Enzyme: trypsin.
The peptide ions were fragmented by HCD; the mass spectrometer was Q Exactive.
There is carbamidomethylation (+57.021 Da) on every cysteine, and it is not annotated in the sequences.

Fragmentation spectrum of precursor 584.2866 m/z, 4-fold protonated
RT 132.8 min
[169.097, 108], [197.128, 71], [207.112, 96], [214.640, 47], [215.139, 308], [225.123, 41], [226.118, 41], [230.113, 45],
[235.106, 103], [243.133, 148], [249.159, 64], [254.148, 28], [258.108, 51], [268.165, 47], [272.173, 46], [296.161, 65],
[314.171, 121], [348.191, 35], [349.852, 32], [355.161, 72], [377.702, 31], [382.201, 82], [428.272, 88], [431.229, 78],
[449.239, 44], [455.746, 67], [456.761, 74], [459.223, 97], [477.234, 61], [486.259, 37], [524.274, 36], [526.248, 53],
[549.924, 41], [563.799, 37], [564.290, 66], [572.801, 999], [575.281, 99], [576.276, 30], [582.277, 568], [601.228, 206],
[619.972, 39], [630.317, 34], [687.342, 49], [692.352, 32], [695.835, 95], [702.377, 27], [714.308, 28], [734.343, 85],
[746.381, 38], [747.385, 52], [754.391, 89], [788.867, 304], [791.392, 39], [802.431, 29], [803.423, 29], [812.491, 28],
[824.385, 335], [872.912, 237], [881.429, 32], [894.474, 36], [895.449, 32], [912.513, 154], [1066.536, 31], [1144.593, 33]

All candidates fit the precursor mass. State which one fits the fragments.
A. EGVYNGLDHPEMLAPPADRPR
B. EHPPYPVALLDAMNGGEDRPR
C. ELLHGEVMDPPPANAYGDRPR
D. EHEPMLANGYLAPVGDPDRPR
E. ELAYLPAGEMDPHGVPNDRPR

E, i.e. ELAYLPAGEMDPHGVPNDRPR.

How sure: near certain
Identified fragments:
int. PA 169.097
int. VP 197.128
int. AY-CO 207.112
y3 2+ 214.640
a2 215.139
b2-H2O 225.123
int. PAG 226.118
int. AY 235.106
b2 243.133
int. GVP 254.148
int. AGE 258.108
y2 272.173
b3-H2O 296.161
b3 314.171
int. LAY 348.191
y9 3+ 349.852
int. PAGE 355.161
y6 2+ 377.702
y10 3+ 382.201
y3 428.272
a4 449.239
y8 2+ 455.746
b4-H2O 459.223
b4 477.234
y9 2+ 524.274
y14 3+ 526.248
y15 3+ 549.924
y10-H2O 2+ 563.799
y10-NH3 2+ 564.290
y10 2+ 572.801
y16 3+ 582.277
int. PAGEMD 601.228
y17 3+ 619.972
y11 2+ 630.317
y12 2+ 695.835
y6 754.391
y14 2+ 788.867
y15 2+ 824.385
y16 2+ 872.912
y10 1144.593